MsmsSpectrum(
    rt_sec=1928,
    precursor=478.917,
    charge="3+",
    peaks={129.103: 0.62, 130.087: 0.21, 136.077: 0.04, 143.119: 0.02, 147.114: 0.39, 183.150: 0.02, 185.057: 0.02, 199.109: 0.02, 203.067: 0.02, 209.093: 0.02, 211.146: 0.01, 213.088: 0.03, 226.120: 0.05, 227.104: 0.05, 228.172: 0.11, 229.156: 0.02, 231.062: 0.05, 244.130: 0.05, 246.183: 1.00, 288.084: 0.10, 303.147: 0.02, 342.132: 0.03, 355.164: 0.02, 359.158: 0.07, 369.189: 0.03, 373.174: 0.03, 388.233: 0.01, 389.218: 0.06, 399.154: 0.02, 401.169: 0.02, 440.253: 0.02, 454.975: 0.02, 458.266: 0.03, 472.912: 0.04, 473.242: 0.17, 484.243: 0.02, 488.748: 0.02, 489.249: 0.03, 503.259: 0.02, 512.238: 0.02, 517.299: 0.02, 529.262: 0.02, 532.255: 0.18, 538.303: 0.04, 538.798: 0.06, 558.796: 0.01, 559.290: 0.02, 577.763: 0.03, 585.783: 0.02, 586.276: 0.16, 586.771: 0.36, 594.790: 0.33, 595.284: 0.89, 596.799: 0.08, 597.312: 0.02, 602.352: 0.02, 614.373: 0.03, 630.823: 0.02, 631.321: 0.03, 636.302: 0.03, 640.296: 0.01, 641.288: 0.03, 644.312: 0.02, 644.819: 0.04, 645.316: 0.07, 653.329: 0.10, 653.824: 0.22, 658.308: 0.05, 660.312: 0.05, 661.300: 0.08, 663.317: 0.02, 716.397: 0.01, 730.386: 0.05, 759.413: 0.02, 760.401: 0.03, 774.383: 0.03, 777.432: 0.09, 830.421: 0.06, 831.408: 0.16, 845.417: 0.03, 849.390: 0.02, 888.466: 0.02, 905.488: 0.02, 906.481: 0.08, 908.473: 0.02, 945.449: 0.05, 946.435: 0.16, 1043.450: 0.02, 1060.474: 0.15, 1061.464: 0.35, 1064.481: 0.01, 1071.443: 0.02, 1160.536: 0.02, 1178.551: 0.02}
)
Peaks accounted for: 129.103: y1-H2O; 130.087: y1-NH3; 136.077: imm Y; 147.114: y1; 203.067: int(DD-CO); 213.088: int(PD); 226.120: b2-H2O; 227.104: b2-NH3; 228.172: y2-H2O; 229.156: y2-NH3; 231.062: int(DD); 244.130: b2; 246.183: y2; 288.084: int(DDG); 342.132: b3-NH3; 359.158: b3; 369.189: int(RPD); 389.218: y6^2; 399.154: b4-NH3; 401.169: int(DDGL); 440.253: y4-H2O; 458.266: y4; 472.912: precursor-H2O^3; 473.242: precursor-NH3^3; 489.249: b8^2; 512.238: b5-NH3; 529.262: b5; 532.255: int(YRPD); 538.798: y9^2; 586.276: b10-H2O^2; 586.771: b10-NH3^2; 595.284: b10^2; 614.373: y5; 636.302: b11-NH3^2; 640.296: b6-H2O; 641.288: b6-NH3; 644.819: b11^2; 645.316: y11-NH3^2; 653.824: y11^2; 658.308: b6; 759.413: y6-H2O; 760.401: y6-NH3; 777.432: y6; 888.466: y7-H2O; 906.481: y7
Assignment: KDDGLQ[Deamidated]YRPDVK
Confidence: high
PTMs: deamidation on Q6 | Elemental formula: C62H99N17O22 | Matched intensity: 70% | Backbone bonds with an ion: 9 of 11 | Protein: Tomoregulin-1 (TMEFF1, Q8IYR6) | Position in protein: 247-258 | Species: Homo sapiens | Order taken from the database: G4-L5, P9-D10

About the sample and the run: The sample derives from Homo sapiens. enzyme=trypsin. Fragmentation: HCD.